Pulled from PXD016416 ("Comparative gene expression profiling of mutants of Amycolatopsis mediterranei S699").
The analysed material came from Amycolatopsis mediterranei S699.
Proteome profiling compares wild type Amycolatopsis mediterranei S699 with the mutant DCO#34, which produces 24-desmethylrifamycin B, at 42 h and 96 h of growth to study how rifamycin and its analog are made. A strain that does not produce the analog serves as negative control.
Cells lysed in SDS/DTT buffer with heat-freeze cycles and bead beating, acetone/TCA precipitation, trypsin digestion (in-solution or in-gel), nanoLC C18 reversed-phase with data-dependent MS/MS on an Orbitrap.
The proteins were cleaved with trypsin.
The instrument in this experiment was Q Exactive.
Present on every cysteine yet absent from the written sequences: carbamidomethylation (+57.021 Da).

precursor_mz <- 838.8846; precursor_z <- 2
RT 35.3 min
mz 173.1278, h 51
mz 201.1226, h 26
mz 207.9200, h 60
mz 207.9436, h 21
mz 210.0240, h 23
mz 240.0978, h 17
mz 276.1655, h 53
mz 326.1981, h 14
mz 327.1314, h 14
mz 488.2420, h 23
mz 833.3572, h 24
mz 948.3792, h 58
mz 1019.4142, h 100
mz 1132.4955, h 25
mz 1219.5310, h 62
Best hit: SIEQSIADTDEPDTR
Estimated confidence: very high, 99%
Modified residues: none
Molecular formula: C67H109N19O31
Calculated mass: 1675.7537 Da
Bonds covered: 8 of 14
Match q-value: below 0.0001
Protein: Basic amino acid/polyamine antiporter (RAM_41150, A0A9R0P5N5)
Organism: Amycolatopsis mediterranei
Neutral mass: 1675.755 Da
Residues the ladder does not order: S1-I2, E3-Q4, T9-E11, P12-D13, T14-R15
Annotation:
- 276.1655: y2
- 488.2420: y4
- 833.3572: y7
- 948.3792: y8
- 1019.4142: y9
- 1132.4955: y10
- 1219.5310: y11
- 201.1226: b2
- 173.1278: a2